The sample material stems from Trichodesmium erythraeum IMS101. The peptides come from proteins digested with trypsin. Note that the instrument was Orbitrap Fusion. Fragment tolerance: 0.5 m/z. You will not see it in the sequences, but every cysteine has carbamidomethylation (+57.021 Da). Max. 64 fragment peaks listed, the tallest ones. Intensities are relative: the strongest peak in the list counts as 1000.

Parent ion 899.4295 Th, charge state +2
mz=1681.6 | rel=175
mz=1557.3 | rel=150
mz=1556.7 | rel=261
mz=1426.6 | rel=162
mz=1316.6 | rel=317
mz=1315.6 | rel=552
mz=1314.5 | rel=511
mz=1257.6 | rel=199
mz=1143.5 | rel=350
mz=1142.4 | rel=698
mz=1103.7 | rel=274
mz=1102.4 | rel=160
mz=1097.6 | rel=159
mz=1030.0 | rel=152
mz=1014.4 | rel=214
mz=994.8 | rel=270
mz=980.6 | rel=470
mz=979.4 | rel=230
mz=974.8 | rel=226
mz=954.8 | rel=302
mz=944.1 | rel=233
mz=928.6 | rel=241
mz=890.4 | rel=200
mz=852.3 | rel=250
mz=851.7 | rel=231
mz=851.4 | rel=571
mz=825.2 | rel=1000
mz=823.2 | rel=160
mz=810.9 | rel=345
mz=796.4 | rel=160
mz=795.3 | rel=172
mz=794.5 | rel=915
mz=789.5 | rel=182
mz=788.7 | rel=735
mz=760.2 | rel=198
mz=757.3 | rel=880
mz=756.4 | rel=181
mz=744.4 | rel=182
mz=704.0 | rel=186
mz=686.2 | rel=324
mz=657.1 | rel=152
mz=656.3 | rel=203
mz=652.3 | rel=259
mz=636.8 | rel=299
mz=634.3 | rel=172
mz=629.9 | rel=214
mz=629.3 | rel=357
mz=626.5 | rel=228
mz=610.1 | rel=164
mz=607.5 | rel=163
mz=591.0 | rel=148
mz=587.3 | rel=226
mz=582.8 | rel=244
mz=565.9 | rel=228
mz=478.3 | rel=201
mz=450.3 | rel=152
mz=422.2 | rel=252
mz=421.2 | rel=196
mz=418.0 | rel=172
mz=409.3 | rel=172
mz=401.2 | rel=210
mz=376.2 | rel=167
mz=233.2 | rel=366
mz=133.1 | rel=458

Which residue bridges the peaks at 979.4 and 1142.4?
The spacing of 163.0 matches tyrosine (Y), whose residue mass is 163.1.

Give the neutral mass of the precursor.
Neutral mass: 1796.844 Da; formula: (m/z − 1.00728) × 2.

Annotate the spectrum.
409.3 is y3, 652.3 is y5, 794.5 is y7, 851.4 is y8, 979.4 is y9, 1142.4 is y10, 1257.6 is y11, 629.3 is y11(2+), 1314.5 is y12, 1556.7 is y14, 656.3 is b6, 634.3 is y5-H2O, 890.4 is precursor-H2O(2+), 795.3 is y7+i, 1143.5 is y10+i

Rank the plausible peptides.
KLNQGDYQGAANEFSR
Confidence: confident
Also possible: n/a

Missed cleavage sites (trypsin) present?
1 missed: after K1.

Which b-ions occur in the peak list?
b6.